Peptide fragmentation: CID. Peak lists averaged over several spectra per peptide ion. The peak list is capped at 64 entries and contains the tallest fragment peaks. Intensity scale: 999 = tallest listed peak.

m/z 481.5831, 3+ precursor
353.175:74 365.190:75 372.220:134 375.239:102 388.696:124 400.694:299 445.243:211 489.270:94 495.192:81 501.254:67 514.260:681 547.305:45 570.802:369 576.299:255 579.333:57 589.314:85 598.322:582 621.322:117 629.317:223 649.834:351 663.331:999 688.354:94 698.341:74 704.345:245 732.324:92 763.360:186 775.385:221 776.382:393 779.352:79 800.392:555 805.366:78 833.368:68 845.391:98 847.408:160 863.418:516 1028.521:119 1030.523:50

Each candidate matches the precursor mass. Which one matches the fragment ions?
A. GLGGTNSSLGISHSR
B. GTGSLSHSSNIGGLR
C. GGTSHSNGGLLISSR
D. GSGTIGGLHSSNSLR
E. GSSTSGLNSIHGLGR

GSGTIGGLHSSNSLR, labeled D. The matched b and y ions number 0 for A, 2 for B, 1 for C, 9 for D and 2 for E.

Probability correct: 0.99
Fragment annotation:
- 489.270: y4
- 576.299: y5
- 663.331: y6
- 800.392: y7
- 400.694: y7 2+
- 514.260: y10 2+
- 570.802: y11 2+
- 621.322: y12 2+
- 649.834: y13 2+
- 365.190: internal GGLH